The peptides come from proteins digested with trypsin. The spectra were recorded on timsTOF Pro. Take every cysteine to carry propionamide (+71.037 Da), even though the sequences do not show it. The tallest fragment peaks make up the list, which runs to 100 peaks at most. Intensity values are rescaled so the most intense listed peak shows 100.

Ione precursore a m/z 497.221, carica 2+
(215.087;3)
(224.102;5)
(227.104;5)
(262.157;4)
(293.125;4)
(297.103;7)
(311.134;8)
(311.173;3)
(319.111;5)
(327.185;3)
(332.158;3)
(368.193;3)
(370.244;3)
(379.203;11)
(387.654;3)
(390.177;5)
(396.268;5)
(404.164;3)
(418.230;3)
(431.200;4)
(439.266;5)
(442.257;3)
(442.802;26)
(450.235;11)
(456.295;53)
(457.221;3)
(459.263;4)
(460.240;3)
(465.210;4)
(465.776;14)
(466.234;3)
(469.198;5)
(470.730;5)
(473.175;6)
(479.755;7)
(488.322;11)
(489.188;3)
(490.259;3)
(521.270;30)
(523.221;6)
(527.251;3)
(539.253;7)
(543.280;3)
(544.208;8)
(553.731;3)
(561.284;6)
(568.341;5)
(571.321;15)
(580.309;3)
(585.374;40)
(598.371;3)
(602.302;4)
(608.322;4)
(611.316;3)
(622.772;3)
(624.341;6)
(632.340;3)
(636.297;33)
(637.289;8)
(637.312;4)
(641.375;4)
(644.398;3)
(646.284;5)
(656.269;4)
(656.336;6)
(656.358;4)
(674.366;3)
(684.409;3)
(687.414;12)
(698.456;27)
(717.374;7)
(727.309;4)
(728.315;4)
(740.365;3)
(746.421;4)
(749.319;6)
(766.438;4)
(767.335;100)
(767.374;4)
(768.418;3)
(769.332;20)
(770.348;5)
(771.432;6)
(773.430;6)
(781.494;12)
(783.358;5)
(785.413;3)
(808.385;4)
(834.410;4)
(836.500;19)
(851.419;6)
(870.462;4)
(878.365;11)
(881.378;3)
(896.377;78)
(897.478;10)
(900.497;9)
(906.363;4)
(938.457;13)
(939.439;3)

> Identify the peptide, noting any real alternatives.
PEMDATSSR (prob. 99%)

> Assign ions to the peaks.
450.235	y4
521.270	y5
636.297	y6
767.335	y7
896.377	y8
227.104	b2
473.175	b4
544.208	b5
332.158	y3-NH3
749.319	y7-H2O
878.365	y8-H2O